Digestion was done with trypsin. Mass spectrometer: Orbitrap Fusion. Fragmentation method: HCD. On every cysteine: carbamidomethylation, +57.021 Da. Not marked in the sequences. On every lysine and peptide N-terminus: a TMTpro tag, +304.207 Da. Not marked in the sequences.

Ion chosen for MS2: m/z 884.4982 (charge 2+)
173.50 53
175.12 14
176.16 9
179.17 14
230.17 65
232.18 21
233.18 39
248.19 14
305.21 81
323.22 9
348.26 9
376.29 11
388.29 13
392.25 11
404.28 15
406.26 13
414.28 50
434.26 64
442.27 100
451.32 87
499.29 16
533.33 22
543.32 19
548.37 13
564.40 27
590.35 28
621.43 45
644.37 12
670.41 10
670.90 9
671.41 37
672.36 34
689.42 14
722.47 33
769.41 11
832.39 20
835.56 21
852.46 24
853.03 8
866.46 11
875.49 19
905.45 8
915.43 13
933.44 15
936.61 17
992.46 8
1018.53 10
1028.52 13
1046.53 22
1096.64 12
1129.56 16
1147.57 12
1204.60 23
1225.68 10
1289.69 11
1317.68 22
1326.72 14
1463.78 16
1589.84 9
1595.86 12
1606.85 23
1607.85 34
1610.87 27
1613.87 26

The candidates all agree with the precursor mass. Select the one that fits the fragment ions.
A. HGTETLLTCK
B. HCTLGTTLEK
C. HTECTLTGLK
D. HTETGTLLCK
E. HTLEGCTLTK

The answer is C. Count of matched b and y ions: 5 for A, 5 for B, 18 for C, 8 for D and 6 for E.

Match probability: 99%
Interpreted peaks: b1 at 442.27; y1 at 451.32; whole tag at 305.21; a1 at 414.28; y3 at 621.43; b3 at 672.36; y4 at 722.47; y2 at 564.40; b8 at 1204.60; b6 at 1046.53; b9 at 1317.68; y5 at 835.56; b4 at 832.39; b2 at 543.32; prec-H2O++ at 875.49; y6 at 936.61; b7-H2O at 1129.56; b5 at 933.44; y9 at 1326.72; b5-H2O at 915.43; b6-H2O at 1028.52; b7 at 1147.57; y7 at 1096.64; a3 at 644.37; a9 at 1289.69; a6 at 1018.53; y8 at 1225.68; a5 at 905.45